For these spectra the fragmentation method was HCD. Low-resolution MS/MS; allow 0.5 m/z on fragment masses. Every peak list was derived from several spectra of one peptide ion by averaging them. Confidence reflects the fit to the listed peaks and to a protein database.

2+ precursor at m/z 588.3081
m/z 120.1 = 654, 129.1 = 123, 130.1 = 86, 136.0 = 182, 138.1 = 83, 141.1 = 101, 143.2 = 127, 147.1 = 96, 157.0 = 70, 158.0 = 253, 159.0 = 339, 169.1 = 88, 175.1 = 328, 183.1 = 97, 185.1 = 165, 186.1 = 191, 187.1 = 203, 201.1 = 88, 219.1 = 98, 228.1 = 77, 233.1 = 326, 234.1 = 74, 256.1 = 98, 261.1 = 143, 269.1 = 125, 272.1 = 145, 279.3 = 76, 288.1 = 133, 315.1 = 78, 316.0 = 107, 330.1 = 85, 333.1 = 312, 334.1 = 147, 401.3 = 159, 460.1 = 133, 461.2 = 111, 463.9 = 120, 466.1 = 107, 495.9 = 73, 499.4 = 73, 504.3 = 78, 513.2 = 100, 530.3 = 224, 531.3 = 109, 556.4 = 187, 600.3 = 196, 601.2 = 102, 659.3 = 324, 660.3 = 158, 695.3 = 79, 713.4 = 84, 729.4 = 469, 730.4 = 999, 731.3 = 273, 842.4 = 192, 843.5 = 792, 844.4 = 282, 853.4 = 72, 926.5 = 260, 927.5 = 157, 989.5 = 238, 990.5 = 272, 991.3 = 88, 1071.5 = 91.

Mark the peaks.
157.0 (y1-18) | 158.0 (a2 or y1-17) | 169.1 (b2-17) | 175.1 (y1) | 186.1 (b2) | 288.1 (y2) | 315.1 (b3-18) | 316.0 (b3-17) | 333.1 (b3) | 401.3 (y3) | 495.9 (y8^2) | 499.4 (b5-18) | 530.3 (y4) | 659.3 (y5) | 660.3 (y5 13C) | 713.4 (y6-17) | 730.4 (y6) | 731.3 (y6 13C) | 843.5 (y7) | 844.4 (y7 13C) | 990.5 (y8) | 991.3 (y8 13C)

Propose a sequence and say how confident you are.
NAM[Oxidation]LAEELLR - very strong